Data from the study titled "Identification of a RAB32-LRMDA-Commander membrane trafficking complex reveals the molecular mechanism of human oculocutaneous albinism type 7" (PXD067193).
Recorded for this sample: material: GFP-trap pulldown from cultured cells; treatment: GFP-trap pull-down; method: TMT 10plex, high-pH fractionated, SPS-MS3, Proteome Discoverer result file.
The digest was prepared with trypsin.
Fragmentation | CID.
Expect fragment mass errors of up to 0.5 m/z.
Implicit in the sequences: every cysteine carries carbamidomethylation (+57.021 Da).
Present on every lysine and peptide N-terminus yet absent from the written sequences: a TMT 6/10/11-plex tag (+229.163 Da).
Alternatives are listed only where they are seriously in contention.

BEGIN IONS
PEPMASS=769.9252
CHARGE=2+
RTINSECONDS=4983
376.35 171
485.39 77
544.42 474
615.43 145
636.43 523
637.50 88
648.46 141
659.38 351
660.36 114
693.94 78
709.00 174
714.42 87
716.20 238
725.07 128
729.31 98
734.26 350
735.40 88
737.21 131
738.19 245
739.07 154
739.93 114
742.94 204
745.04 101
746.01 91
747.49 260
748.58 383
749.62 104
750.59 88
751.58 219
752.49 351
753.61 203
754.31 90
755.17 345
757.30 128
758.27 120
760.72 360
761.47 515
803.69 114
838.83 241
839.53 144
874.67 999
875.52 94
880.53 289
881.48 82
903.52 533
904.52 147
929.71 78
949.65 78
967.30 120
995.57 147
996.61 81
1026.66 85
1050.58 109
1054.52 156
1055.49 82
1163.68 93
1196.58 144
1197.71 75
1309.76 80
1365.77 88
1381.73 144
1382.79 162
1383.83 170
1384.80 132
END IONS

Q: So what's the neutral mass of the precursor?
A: The value is 1537.836 Da, the product of (m/z − 1.00728) and 2.

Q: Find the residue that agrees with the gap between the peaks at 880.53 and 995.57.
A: The match is aspartate (D): gap 115.04, residue mass 115.03.

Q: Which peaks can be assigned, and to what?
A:
mz,ion
376.35,y1
636.43,y3
751.58,y4
880.53,y5
995.57,y6
544.42,b3
659.38,b4
903.52,b6
1050.58,b7
1163.68,b8
760.72,precursor-H2O++
637.50,y3 iso1
660.36,b4 iso1
881.48,y5 iso1
904.52,b6 iso1
996.61,y6 iso1

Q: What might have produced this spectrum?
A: TNVDEDFIK
Conf.: confident

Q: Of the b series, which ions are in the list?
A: b3, b4, b6, b7 and b8.